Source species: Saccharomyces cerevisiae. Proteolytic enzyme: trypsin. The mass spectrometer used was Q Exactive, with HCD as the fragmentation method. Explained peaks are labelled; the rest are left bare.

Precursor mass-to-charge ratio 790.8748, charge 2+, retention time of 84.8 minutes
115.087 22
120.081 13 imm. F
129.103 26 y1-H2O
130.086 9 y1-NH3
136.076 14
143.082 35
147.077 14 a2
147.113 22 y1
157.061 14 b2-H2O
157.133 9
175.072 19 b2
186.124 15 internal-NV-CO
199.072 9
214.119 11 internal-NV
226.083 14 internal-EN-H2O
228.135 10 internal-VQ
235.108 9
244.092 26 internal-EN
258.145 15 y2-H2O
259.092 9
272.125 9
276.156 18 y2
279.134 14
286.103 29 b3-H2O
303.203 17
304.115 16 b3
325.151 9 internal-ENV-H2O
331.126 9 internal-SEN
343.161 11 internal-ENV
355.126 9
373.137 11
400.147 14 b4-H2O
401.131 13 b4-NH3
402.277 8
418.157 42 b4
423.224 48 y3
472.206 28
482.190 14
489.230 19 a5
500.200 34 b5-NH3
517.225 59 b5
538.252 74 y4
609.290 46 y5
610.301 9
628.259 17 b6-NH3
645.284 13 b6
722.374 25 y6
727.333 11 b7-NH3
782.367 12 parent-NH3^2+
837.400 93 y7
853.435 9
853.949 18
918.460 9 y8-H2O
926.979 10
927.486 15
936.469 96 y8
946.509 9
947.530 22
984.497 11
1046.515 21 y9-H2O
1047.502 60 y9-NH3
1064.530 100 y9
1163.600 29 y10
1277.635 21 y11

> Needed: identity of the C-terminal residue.
K (lysine).

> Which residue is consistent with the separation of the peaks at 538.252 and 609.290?
The distance between the peaks is 71.038, which fits the residue mass of alanine (A), 71.037.

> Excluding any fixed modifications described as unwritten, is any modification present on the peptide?
Yes. To report: deamidation on N11.

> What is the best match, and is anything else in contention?
SSENVQVDLAN[+0.9840]FEK
Certainty: very high, 99%

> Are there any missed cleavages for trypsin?
None present.

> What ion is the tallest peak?
The ion observed at m/z 1064.530 is y9. It represents the last 9 residues (QVDLANFEK), charge 1+.

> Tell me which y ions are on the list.
y1, y2, y3, y4, y5, y6, y7, y8, y9, y10 and y11.